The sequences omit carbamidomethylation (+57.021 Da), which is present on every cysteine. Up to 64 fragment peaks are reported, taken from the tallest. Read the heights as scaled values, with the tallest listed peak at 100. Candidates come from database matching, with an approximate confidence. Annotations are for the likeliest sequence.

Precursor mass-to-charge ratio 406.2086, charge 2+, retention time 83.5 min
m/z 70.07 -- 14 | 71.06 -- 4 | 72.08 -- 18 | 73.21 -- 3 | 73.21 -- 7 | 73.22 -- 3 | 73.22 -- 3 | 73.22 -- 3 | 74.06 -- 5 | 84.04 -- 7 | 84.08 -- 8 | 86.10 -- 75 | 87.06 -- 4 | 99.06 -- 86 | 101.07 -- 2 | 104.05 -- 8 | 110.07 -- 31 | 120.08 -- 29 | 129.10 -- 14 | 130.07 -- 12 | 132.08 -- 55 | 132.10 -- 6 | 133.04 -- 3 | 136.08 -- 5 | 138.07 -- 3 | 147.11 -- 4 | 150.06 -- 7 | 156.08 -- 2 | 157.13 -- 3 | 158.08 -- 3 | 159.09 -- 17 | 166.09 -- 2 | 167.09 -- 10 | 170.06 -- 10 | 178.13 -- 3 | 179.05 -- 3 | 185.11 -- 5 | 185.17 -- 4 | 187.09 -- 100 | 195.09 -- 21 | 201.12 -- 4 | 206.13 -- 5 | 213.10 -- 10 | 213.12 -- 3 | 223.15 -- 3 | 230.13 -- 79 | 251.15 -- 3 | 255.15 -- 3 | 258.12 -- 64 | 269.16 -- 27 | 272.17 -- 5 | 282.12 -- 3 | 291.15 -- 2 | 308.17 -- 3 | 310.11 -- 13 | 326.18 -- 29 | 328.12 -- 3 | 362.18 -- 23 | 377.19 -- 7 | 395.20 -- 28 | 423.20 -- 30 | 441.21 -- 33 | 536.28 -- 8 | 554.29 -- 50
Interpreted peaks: 132.10 -> y1, 269.16 -> y2, 326.18 -> y3, 441.21 -> y4, 554.29 -> y5, 258.12 -> b2, 251.15 -> y2-H2O, 308.17 -> y3-H2O, 423.20 -> y4-H2O, 536.28 -> y5-H2O, 230.13 -> a2, 167.09 -> GH-CO internal, 195.09 -> GH internal, 310.11 -> DGH internal, 86.10 -> imm(L/I), 110.07 -> imm(H), 159.09 -> imm(W)
ID: AWLDGHI
Chance of being right: 98%
Mods: none
Molecular formula: C38H54N10O10
Theoretical neutral mass: 810.4024 Da
Precursor mass error: +0.3 ppm
Share of listed intensity explained: 48%
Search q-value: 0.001
Protein match: Peptidase S1 domain-containing protein (NEMVEDRAFT_v1g218669, A7SWQ5)
Protein's organism: Nematostella vectensis
Measured neutral mass: 810.403 Da
Specificity: one end was not made by the enzyme

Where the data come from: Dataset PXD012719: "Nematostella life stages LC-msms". Source organism: Nematostella vectensis. The proteins had been digested by trypsin. Fragmentation: HCD; instrument: Q Exactive.